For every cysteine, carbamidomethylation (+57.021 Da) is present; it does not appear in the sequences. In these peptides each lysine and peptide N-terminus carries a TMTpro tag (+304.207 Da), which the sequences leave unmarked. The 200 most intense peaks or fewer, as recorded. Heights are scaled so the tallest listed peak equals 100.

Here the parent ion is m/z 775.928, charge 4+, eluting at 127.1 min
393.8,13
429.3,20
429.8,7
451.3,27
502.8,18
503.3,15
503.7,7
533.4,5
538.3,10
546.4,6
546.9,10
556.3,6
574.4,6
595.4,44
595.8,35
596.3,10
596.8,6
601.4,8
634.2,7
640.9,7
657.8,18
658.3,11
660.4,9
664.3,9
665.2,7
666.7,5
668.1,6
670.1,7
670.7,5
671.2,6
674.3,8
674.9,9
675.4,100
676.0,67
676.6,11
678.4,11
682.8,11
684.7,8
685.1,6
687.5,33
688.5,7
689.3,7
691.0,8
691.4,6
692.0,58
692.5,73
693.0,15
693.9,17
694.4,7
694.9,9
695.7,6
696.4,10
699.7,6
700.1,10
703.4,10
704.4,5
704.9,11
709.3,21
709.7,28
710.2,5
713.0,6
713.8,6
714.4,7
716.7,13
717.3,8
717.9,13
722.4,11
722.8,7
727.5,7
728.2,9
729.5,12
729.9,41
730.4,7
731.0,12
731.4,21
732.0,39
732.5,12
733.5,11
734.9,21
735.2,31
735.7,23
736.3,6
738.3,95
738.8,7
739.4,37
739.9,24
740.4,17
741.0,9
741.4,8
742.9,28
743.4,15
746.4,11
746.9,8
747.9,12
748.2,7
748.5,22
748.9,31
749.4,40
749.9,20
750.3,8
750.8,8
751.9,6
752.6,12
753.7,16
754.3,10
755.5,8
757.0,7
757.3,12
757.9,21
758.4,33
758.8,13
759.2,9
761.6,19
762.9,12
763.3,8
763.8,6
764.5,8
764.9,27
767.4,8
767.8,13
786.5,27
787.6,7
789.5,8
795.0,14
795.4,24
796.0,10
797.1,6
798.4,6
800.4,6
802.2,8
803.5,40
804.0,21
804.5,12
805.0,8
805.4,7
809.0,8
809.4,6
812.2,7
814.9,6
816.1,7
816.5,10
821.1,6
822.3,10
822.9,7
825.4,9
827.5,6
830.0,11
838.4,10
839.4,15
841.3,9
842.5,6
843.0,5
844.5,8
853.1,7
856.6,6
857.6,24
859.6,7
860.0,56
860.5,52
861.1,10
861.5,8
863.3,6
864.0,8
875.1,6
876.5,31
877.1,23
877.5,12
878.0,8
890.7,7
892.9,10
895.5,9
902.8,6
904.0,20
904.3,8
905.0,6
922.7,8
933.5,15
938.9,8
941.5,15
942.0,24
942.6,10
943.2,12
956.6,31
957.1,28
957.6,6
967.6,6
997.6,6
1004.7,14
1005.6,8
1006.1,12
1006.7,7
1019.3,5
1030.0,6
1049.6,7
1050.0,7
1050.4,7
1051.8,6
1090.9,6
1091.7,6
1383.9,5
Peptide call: GLVLVAFSQYLQQCPFEEHVK
Reliability: 99%
Modified residues: only the fixed ones; Theoretical neutral mass: 3099.6713 Da; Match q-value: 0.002; Observed mass: 3099.683 Da; Order not shown by the fragments: G1-V3, L4-V5, S8-Q9, P15-E17, E18-V20
Marked peaks:
- y1, 451.3
- b3, 574.4
- y7^2, 595.4
- y8^2, 675.4
- y3 or b4, 687.5
- b10^2, 692.0
- b11^2, 748.5
- b5, 786.5
- b5 iso1, 787.6
- y10^2, 803.5
- y4, 816.5
- b6, 857.6
- y11^2, 860.0
- b13^2 or y19^3, 876.5
- y12^2, 941.5
- b14^2, 956.6
- b7, 1004.7

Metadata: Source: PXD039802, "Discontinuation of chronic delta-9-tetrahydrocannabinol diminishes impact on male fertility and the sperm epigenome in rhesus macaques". The biological material was derived from Macaca mulatta. Adult male rhesus macaques consumed daily THC edibles with stepwise dose increases, then stopped THC; each animal served as its own control. Seminal fluid was sampled before THC, at moderate and heavy THC doses, and after discontinuation, and compared by TMT quantitative proteomics. Sample details: run type: fraction series; material: seminal fluid; mixed conditions: pre-THC, moderate THC, heavy THC and post-discontinuation samples plus pooled reference. Digestion of the proteins employed trypsin. The measurements were made on Orbitrap Fusion. Low-resolution MS/MS; allow 0.5 m/z on fragment masses.